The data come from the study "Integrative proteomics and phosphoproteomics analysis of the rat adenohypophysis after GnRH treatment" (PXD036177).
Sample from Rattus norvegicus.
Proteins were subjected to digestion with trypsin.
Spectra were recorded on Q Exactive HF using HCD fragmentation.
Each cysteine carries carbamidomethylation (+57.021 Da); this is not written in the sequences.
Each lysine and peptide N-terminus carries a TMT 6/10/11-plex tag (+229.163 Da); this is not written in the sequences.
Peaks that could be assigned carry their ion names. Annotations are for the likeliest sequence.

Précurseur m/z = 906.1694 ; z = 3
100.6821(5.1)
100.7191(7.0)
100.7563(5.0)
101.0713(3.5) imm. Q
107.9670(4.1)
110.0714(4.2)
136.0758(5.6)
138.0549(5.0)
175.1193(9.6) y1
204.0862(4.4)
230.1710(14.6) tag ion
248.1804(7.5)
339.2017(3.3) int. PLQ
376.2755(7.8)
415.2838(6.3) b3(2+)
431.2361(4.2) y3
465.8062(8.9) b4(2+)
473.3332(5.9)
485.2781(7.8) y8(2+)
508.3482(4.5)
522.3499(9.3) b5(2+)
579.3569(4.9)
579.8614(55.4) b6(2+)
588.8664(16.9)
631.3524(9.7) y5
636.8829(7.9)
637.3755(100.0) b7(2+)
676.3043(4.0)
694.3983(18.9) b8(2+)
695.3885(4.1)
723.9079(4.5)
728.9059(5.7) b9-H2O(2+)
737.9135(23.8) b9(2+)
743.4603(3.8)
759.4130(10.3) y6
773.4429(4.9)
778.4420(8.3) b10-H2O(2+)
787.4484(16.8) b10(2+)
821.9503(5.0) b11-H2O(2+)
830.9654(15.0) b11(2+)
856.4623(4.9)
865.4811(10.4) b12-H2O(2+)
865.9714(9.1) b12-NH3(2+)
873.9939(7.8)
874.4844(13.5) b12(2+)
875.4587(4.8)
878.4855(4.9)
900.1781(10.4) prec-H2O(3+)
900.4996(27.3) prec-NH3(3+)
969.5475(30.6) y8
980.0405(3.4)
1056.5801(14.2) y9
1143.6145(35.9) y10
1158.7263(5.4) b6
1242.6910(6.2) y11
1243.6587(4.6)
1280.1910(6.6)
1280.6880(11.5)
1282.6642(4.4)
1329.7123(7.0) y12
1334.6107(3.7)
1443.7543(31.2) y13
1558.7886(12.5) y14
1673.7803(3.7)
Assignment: LKETIDN[+0.9840]NSVSSPLQSLQQR
Match probability: 95%
PTMs: deamidation on N7; Formula: C110[13C]8H200N30[15N]2O40; Precursor error: +2.0 ppm; Intensity explained: 76%; Cleavages seen: 14 of 19; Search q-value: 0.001; Neutral mass: 2715.486 Da; Order not fixed by the main ion series: L1-E3, P13-L14, S16-L17